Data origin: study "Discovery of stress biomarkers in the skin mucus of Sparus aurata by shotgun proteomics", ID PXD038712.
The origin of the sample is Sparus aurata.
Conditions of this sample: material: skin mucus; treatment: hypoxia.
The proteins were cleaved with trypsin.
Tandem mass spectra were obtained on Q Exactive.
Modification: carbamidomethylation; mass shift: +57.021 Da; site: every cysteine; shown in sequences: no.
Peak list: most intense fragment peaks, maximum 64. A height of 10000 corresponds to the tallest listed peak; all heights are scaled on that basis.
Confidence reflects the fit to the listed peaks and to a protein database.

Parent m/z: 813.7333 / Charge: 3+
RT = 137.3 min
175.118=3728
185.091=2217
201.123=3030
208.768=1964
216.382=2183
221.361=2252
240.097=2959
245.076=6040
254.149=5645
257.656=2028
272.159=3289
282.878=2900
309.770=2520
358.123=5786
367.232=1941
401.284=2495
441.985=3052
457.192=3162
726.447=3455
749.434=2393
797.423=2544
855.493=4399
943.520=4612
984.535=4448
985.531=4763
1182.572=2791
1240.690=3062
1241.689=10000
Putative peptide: (ac)-ADEVEQQPTTNTVEEPLDLIR (fairly high, 90%)
Modified residues: acetylation on the N-terminus; Calculated mass: 2438.1813 Da; Precursor mass error: -1.3 ppm; Share of listed intensity explained: 32%; Bonds covered: 7 of 20; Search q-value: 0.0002
Assignments: [(175.12, "y1"), (358.12, "b3"), (401.28, "y3"), (457.19, "b4"), (726.45, "y6"), (855.49, "y7"), (984.54, "y8"), (985.53, "y8 13C")]